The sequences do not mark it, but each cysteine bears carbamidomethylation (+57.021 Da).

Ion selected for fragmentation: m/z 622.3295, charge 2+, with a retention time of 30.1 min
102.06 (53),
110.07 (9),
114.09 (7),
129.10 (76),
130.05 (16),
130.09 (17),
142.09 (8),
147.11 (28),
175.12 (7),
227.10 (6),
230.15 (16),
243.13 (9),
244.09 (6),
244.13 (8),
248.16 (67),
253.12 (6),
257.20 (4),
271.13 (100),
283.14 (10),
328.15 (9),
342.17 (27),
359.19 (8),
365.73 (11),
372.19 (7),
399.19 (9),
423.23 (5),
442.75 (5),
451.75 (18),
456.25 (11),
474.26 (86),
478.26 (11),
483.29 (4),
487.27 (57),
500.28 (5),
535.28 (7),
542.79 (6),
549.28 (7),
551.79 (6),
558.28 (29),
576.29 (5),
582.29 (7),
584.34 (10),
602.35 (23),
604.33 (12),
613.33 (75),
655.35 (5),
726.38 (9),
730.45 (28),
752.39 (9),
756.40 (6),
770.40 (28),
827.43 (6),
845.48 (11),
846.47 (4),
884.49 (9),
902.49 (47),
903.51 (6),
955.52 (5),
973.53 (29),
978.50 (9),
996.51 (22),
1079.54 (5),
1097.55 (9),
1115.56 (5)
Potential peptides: {"[Formyl]-LEAGDKKPETK": 0.90}
Modifications: formylation on the N-terminus | Elemental formula: C53H90N14O20 | Theoretical neutral mass: 1242.6456 Da | Precursor error: -0.9 ppm | Explained intensity: 87% | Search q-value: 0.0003 | Source protein: NADH dehydrogenase [ubiquinone] iron-sulfur protein 3, mitochondrial (Ndufs3, Q9DCT2) | Residues: 253-263 | Protein's organism: Mus musculus
Fragment matches: 102.06 -> imm(E) | 114.09 -> a1 | 129.10 -> y1-H2O | 130.09 -> y1-NH3 | 142.09 -> b1 | 147.11 -> y1 | 227.10 -> int(PE) | 230.15 -> y2-H2O | 243.13 -> a2 | 244.09 -> int(AGD) | 244.13 -> int(DK) | 248.16 -> y2 | 253.12 -> b2-H2O | 257.20 -> int(KK) | 271.13 -> b2 | 328.15 -> int(PET) | 342.17 -> b3 | 359.19 -> y3-H2O | 365.73 -> y6++ | 372.19 -> int(AGDK) | 399.19 -> b4 | 442.75 -> y8-H2O++ | 451.75 -> y8++ | 456.25 -> y4-H2O | 474.26 -> y4 | 478.26 -> y9-H2O++ | 483.29 -> int(KKPE) | 487.27 -> y9++ | 542.79 -> y10-H2O++ | 549.28 -> b10++ | 551.79 -> y10++ | 584.34 -> y5-H2O | 602.35 -> y5 | 613.33 -> parent-H2O++ | 730.45 -> y6 | 752.39 -> b7-H2O | 770.40 -> b7 | 845.48 -> y7 | 884.49 -> y8-H2O | 902.49 -> y8 | 955.52 -> y9-H2O | 973.53 -> y9 | 978.50 -> b9-H2O | 996.51 -> b9 | 1079.54 -> b10-H2O | 1097.55 -> b10

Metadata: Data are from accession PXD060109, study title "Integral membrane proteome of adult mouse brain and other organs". The sample comes from Mus musculus. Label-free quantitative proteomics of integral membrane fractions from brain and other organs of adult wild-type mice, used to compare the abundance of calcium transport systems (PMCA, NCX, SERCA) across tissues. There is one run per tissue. Sample conditions: genotype: wild type; material: heart; extract: integral membrane fraction (carbonate-extracted); time: adult. For digestion, trypsin was used.